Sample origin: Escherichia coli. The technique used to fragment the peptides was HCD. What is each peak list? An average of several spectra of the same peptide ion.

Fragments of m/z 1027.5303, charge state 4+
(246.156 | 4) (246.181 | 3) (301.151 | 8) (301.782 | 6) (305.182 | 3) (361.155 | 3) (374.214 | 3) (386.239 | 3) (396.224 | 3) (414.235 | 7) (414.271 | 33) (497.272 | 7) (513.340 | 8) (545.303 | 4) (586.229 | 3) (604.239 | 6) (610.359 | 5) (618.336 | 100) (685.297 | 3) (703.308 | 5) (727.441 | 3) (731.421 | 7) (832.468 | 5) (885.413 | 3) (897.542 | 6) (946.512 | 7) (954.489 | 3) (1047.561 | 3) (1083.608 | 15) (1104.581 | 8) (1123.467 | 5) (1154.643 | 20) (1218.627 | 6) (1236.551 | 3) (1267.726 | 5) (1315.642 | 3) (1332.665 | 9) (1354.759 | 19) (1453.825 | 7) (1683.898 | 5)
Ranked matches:
#1 TN[Deamidated]VGVQILDKTGTALALDGASFSAQTTLNNGTNTIPFQAR	moderate, 80%
Identified fragments:
(246.156 | 4)(y(2)) (246.181 | 3)(unknown) (301.151 | 8)(internal AQT) (301.782 | 6)(unknown) (305.182 | 3)(unknown) (361.155 | 3)(unknown) (374.214 | 3)(y(3)) (386.239 | 3)(unknown) (396.224 | 3)(unknown) (414.235 | 7)(unknown) (414.271 | 33)(unknown) (497.272 | 7)(unknown) (513.340 | 8)(unknown) (545.303 | 4)(unknown) (586.229 | 3)(unknown) (604.239 | 6)(unknown) (610.359 | 5)(unknown) (618.336 | 100)(y(5)) (685.297 | 3)(unknown) (703.308 | 5)(unknown) (727.441 | 3)(unknown) (731.421 | 7)(y(6)) (832.468 | 5)(y(7)) (885.413 | 3)(unknown) (897.542 | 6)(unknown) (946.512 | 7)(y(8)) (954.489 | 3)(unknown) (1047.561 | 3)(y(9)) (1083.608 | 15)(unknown) (1104.581 | 8)(y(10)) (1123.467 | 5)(unknown) (1154.643 | 20)(unknown) (1218.627 | 6)(y(11)) (1236.551 | 3)(unknown) (1267.726 | 5)(unknown) (1315.642 | 3)(y(12)-NH3) (1332.665 | 9)(y(12)) (1354.759 | 19)(unknown) (1453.825 | 7)(unknown) (1683.898 | 5)(unknown)